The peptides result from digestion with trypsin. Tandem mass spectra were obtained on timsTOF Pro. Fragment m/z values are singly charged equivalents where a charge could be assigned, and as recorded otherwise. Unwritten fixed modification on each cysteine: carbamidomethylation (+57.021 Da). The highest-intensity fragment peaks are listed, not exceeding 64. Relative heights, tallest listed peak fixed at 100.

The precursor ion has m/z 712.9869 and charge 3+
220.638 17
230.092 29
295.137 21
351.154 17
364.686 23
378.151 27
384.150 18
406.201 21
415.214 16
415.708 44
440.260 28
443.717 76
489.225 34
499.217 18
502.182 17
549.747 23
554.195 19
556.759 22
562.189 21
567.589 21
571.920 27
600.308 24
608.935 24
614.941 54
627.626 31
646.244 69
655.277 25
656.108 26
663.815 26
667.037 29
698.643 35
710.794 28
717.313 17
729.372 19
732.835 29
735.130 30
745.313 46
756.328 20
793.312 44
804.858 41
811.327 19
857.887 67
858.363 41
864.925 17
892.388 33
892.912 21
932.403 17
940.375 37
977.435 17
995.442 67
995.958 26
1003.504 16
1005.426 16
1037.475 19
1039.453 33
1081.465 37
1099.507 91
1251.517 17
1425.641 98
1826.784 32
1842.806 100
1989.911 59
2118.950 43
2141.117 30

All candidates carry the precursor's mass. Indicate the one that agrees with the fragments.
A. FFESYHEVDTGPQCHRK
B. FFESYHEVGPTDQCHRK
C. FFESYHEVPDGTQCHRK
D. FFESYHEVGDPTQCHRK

Option C.

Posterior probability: 99%
Interpreted peaks:
  220.638 y3(2+)
  364.686 y5(2+)
  406.201 y6-18(2+)
  415.214 y6(2+)
  443.717 y7(2+)
  600.308 y4
  614.941 y15(3+)
  663.815 y11(2+)
  804.858 y13-18(2+)
  811.327 b6
  940.375 b7
  995.442 y16(2+)
  1039.453 b8
  1081.465 y9-17
  1251.517 b10
  1842.806 y15
  1989.911 y16